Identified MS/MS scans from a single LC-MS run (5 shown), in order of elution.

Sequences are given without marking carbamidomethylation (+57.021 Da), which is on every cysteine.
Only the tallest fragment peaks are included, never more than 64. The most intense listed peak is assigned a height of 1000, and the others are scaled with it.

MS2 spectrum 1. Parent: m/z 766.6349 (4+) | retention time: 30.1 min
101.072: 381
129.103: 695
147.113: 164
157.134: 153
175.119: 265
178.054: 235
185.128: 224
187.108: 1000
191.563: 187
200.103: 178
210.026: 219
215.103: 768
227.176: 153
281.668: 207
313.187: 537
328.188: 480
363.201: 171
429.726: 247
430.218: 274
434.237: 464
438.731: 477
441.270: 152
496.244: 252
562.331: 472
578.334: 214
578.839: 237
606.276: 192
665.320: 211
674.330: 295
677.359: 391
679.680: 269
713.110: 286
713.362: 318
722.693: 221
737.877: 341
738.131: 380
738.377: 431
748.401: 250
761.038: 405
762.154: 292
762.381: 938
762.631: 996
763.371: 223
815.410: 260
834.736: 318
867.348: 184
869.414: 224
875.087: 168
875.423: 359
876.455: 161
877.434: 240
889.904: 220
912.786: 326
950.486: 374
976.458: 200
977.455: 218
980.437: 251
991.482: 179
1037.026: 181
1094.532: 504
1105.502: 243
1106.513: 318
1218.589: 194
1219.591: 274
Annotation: 175.119 y1, 363.201 y3, 434.237 y4, 562.331 y5, 281.668 y5^2+, 677.359 y6, 748.401 y7, 876.455 y8, 438.731 y8^2+, 991.482 y9, 496.244 y9^2+, 679.680 y17^3+, 722.693 y18^3+, 761.038 y19^3+, 875.087 y22^3+, 912.786 y23^3+, 950.486 y24^3+, 713.110 y24^4+, 737.877 y25^4+, 215.103 b2, 328.188 b3, 441.270 b4, 1037.026 b17^2+, 1094.532 b18^2+, 834.736 b21^3+, 877.434 b22^3+, 429.726 y8-18^2+, 430.218 y8-17^2+, 187.108 a2, 762.381 precursor-17^4+, 200.103 int QA, 227.176 int LL, 101.072 imm Q, 713.362 y24^4+ isotope, 738.131 y25^4+ isotope, 738.377 y25^4+ 2nd isotope, 762.631 precursor-17^4+ isotope, 875.423 y22^3+ isotope
Peptide matches: {"DVLLQVDDERRNAEQYKDQADKASTR": "very strong"}
Cleavages seen: 15 of 25
Protein match: Myosin-9 (MYH9, P35579)
Protein positions: 1846-1871

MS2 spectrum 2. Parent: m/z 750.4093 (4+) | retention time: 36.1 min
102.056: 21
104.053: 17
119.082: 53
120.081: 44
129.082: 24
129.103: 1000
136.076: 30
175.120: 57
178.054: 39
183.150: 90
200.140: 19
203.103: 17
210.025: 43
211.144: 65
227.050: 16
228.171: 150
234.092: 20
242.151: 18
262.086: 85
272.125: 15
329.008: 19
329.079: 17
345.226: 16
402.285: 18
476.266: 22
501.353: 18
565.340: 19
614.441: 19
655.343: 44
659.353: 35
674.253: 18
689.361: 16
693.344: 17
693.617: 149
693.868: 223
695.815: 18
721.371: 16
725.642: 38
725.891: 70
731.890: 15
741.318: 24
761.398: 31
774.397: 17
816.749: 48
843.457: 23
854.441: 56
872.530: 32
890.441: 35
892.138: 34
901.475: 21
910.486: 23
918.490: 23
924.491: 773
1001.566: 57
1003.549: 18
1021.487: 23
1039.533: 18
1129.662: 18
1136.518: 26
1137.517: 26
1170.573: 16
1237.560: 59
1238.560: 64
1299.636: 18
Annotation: 175.120 y1, 402.285 y3, 501.353 y4, 614.441 y5, 872.530 y7, 1001.566 y8, 1129.662 y9, 565.340 y9^2+, 731.890 y12^2+, 816.749 y20^3+, 854.441 y21^3+, 892.138 y22^3+, 924.491 y23^3+, 693.617 y23^4+, 725.642 y24^4+, 228.171 b2, 129.082 y2-17^2+, 211.144 b2-17, 102.056 imm E, 104.053 imm M, 693.868 y23^4+ isotope, 725.891 y24^4+ isotope
Peptide matches: {"VKPLLQVSRQEEEMMAKEEELVKVR": "very strong"}
Cleavages seen: 13 of 24
Protein match: Myosin-9 (MYH9, P35579)
Protein positions: 834-858

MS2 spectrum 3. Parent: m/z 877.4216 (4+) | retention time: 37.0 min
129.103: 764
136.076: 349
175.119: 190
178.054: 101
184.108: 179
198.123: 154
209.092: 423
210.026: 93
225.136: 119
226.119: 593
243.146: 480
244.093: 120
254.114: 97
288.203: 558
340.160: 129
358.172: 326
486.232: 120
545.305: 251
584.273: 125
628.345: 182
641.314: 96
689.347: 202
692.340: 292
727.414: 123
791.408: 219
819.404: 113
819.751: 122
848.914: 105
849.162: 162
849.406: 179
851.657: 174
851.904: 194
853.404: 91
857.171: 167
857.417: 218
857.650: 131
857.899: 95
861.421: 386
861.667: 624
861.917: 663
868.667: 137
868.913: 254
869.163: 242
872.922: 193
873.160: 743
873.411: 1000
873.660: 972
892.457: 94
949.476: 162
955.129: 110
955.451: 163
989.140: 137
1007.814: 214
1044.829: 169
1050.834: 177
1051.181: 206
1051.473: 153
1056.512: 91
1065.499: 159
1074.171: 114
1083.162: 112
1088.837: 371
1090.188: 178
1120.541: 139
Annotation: 175.119 y1, 288.203 y2, 545.305 y5, 692.340 y6, 791.408 y7, 892.457 y8, 949.476 y9, 1120.541 y11, 689.347 y13^2+, 955.129 y25^3+, 1007.814 y27^3+, 1088.837 y29^3+, 848.914 y30^4+, 243.146 b2, 358.172 b3, 486.232 b4, 1065.499 b18^2+, 853.404 b22^3+, 628.345 y6-64, 727.414 y7-64, 225.136 b2-18, 226.119 b2-17, 340.160 b3-18, 861.421 precursor-64^4+, 872.922 precursor-18^4+, 873.160 precursor-17^4+, 244.093 int DQ, 136.076 imm Y, 849.162 y30^4+ isotope, 849.406 y30^4+ 2nd isotope, 861.667 precursor-64^4+ isotope, 861.917 precursor-64^4+ 2nd isotope, 873.411 precursor-17^4+ isotope, 873.660 precursor-17^4+ 2nd isotope
Peptide matches: {"NKDQGTYEDYVEGLRVFDKEGNGTVM[Oxidation]GAEIR": "strong"}
Cleavages seen: 14 of 30
Protein match: Myosin light polypeptide 6 (MYL6, P60660)
Protein positions: 80-110

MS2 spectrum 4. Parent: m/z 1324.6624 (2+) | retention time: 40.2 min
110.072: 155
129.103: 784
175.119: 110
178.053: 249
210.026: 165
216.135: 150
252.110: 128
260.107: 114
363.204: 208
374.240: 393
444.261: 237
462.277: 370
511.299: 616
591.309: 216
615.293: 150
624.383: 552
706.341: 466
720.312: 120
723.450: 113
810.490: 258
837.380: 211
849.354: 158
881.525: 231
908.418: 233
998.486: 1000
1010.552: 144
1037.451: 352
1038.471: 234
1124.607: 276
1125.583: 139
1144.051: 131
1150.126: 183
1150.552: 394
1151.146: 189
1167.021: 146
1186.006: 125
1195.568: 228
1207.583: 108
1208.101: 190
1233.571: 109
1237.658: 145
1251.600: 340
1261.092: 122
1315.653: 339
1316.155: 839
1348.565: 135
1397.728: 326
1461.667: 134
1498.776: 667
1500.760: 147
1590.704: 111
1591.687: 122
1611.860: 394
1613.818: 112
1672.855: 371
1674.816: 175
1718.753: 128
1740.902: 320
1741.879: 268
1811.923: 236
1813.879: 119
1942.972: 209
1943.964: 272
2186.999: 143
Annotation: 374.240 y3, 511.299 y4, 624.383 y5, 723.450 y6, 810.490 y7, 881.525 y8, 1010.552 y9, 1124.607 y10, 1397.728 y12, 1498.776 y13, 1611.860 y14, 1740.902 y15, 1811.923 y16, 1942.972 y17, 2186.999 y19, 1207.583 y21^2+, 363.204 b3, 462.277 b4, 591.309 b5, 706.341 b6, 837.380 b7, 908.418 b8, 1037.451 b9, 1150.552 b10, 1251.600 b11, 129.103 y1-18, 444.261 b4-18, 1233.571 b11-18, 1315.653 precursor-18^2+, 1316.155 precursor-17^2+, 216.135 int SK, 252.110 int HN, 110.072 imm H, 1943.964 y17 isotope
Peptide matches: {"FSKVEDMAELTCLNEASVLHNLK": "very strong"}
Cleavages seen: 18 of 22

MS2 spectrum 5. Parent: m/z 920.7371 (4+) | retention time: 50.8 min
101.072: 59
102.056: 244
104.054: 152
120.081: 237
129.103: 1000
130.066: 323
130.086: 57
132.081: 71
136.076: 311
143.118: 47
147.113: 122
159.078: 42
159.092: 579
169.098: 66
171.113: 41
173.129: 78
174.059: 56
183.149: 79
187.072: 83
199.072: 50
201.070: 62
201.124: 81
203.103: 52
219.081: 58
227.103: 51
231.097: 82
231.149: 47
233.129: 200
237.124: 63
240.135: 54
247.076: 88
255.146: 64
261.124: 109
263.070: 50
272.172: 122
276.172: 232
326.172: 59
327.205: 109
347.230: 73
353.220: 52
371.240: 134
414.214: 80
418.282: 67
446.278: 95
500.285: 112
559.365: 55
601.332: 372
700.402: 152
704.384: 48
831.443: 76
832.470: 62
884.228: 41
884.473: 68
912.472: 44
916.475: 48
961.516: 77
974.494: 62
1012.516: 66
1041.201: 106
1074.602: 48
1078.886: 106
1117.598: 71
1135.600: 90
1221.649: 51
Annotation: 147.113 y1, 347.230 y3, 704.384 y6, 832.470 y7, 961.516 y8, 1074.602 y9, 1221.649 y10, 974.494 y25^3+, 1041.201 y27^3+, 1078.886 y28^3+, 1135.600 y30^3+, 276.172 b2, 446.278 b4, 559.365 b5, 129.103 y1-18, 130.086 y1-17, 371.240 b7-18^2+, 418.282 a4, 916.475 precursor-17^4+, 102.056 imm E, 120.081 imm F
Peptide matches: {"FKGIISILDEECLRPGEATDLTFLEKLEDTVK": "strong"}
Cleavages seen: 11 of 31
Protein match: Unconventional myosin-Ic (MYO1C, O00159)
Protein positions: 487-518

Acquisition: This one is from Homo sapiens. Experimental condition: strain: HUVEC; material: endothelial cell lysate immunoprecipitate; treatment: VEGF; time: 60 min; method: nanoLC-MS/MS Q Exactive, label-free DDA. Proteolysis: trypsin. Tandem mass spectra were obtained by HCD.